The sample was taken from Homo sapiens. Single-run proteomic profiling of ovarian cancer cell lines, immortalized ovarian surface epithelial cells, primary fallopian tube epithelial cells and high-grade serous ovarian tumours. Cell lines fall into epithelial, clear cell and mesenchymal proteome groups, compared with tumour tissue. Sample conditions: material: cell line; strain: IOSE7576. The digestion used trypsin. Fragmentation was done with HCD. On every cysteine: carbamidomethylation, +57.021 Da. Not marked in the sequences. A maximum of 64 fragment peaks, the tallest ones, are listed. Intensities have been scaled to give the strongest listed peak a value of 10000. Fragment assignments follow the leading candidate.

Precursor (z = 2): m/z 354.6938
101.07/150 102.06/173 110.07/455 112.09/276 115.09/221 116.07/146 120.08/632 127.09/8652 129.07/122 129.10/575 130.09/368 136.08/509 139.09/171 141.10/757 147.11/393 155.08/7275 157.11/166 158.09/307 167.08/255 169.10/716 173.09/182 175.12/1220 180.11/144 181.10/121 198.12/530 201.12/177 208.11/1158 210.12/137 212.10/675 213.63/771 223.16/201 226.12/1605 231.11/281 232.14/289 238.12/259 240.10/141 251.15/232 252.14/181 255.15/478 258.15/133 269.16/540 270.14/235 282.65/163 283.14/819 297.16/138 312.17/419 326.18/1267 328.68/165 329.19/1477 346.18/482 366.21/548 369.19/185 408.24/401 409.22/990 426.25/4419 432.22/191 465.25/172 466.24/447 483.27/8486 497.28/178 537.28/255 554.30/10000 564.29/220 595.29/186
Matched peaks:
175.12,y1 +R
232.14,y2 +G
329.19,y3 +P
426.25,y4 +P
213.63,y4++
483.27,y5 +G
554.30,y6 +A
326.18,y7++ +P
155.08,b2 +GP
226.12,b3 +A
283.14,b4 +G
157.11,y1-H2O
158.09,y1-NH3
312.17,y3-NH3
408.24,y4-H2O
409.22,y4-NH3
466.24,y5-NH3
537.28,y6-NH3
208.11,b3-H2O
127.09,a2
198.12,a3
255.15,a4
346.18,prec-NH3++
101.07,AG-CO internal
129.07,AG internal
141.10,PA-CO internal
169.10,PA internal
252.14,GPP internal
112.09,Imm-R-NH3
Peptide call: GPAGPPGR
Chance of being right: 99%
Modifications: none
Formula: C30H49N11O9
Monoisotopic mass: 707.3715 Da
Mass error: +2.2 ppm
Intensity explained: 85%
Bonds covered: 7 of 7
Organism: Homo sapiens
Measured neutral mass: 707.373 Da
Stretches of unproven order: none